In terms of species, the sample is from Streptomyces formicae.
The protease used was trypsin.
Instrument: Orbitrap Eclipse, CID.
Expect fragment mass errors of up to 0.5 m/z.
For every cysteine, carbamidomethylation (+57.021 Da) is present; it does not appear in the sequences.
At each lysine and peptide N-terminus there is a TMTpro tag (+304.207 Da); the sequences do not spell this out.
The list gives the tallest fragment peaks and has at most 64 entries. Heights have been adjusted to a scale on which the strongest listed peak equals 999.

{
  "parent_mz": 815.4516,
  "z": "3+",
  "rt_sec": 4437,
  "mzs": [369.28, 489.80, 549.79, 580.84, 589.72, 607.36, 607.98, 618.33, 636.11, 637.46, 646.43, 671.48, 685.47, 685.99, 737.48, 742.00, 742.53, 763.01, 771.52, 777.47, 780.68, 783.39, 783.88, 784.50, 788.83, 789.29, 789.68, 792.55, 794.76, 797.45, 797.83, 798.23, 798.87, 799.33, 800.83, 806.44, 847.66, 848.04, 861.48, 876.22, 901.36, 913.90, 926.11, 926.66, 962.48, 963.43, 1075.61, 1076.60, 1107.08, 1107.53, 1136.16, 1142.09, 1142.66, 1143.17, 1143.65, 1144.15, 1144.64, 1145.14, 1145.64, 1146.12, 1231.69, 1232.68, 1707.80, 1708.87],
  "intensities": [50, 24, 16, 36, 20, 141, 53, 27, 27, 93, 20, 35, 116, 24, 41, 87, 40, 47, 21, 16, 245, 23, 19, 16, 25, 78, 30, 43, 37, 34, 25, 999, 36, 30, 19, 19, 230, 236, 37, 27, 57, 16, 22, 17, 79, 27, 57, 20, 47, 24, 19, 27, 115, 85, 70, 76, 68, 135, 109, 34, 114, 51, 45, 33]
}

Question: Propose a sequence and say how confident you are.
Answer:
1. KPYTDGVITGWGTVEGR	confident

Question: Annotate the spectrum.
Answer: b1(2+) = 369.28, b5(2+) or y12-18(2+) = 607.36, y6 = 618.33, b6(2+) = 636.11, b7(2+) = 685.47, b1 = 737.48, b8(2+) = 742.00, b9(2+) = 792.55, y8 = 861.48, y9 = 962.48, y9+i = 963.43, y10 = 1075.61, y10+i = 1076.60, b15(2+) = 1107.08, y12 = 1231.69, y12+i = 1232.68, y16 = 1707.80, y16+i = 1708.87

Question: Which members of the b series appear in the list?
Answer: b1, b6, b7, b8, b9 and b15.

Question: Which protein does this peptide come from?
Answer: Acetyl-coenzyme A carboxyl transferase alpha chain (KY5_5712, A0A291QG11), residues 87 to 103.

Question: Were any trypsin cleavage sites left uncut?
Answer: No, none.

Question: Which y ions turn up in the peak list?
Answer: y6, y8, y9, y10, y12 and y16.